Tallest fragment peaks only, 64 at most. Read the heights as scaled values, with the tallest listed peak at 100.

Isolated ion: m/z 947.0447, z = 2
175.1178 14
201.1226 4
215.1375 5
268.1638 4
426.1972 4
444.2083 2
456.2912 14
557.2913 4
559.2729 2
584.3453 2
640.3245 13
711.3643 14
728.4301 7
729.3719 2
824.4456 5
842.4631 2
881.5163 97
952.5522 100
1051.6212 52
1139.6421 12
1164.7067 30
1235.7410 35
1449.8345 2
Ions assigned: {"y9": 952.5522, "y8": 881.5163, "y10": 1051.6212, "y12": 1235.7410, "y11": 1164.7067, "b8-H2O": 711.3643, "y1": 175.1178, "y4": 456.2912, "b7-H2O": 640.3245, "b9-H2O": 824.4456, "int(TI)": 215.1375, "int(IS)": 201.1226, "b3-H2O": 268.1638, "b8": 729.3719, "b9": 842.4631, "y14": 1449.8345, "b6": 559.2729, "y5": 584.3453}
Potential peptides: {"ATISADVALVAPTVQPALR": "99%"}
Modified residues: none
Elemental formula: C84H145N23O26
Theoretical neutral mass: 1892.0731 Da
Mass error: +0.9 ppm
Intensity explained: 93%
Bonds covered: 10 of 18
Neutral mass: 1892.075 Da

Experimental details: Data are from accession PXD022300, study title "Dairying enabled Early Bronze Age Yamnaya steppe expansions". Experimental condition: organism: Homo sapiens; material: dental calculus (ancient). Proteolytic enzyme: trypsin. What were the spectra measured on? Q Exactive HF.